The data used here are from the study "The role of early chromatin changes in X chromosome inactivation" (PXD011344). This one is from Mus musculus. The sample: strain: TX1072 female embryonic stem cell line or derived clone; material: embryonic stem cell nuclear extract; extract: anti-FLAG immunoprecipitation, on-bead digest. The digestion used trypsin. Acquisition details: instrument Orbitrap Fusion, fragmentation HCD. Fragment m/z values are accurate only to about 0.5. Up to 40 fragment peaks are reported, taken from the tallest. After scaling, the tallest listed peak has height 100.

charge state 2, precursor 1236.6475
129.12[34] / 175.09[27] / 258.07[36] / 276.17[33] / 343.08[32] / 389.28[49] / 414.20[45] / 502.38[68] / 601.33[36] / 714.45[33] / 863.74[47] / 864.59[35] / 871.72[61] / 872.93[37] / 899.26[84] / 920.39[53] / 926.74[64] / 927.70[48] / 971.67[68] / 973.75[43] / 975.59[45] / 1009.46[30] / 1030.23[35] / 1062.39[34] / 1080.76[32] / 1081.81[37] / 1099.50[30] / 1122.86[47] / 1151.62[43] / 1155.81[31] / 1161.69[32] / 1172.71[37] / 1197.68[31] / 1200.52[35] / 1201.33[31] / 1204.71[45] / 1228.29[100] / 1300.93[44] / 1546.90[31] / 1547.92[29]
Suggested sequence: VENALNSIDSESNQEKLVLIEK, 99%
Modifications: none | Elemental formula: C105H178N28O40 | Precursor mass error: +2.0 ppm | Intensity explained: 37% | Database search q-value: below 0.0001 | Protein match: Protein Shroom4 (Shroom4, Q1W617) | Residues: 1371-1392 | Protein's organism: Mus musculus | Order not shown by the fragments: V1-E2, N6-E11, S12-Q14, E15-K16, E21-K22
Peak labels:
y1-H2O+	129.12
y2+	276.17
b3+	343.08
y3+	389.28
b4+	414.20
y4+	502.38
y5+	601.33
y6+	714.45
y8+	971.67
y17++	973.75
y18++	1030.23
b20++ or y9+	1099.50
y20++	1122.86
b11+	1172.71
y11+	1300.93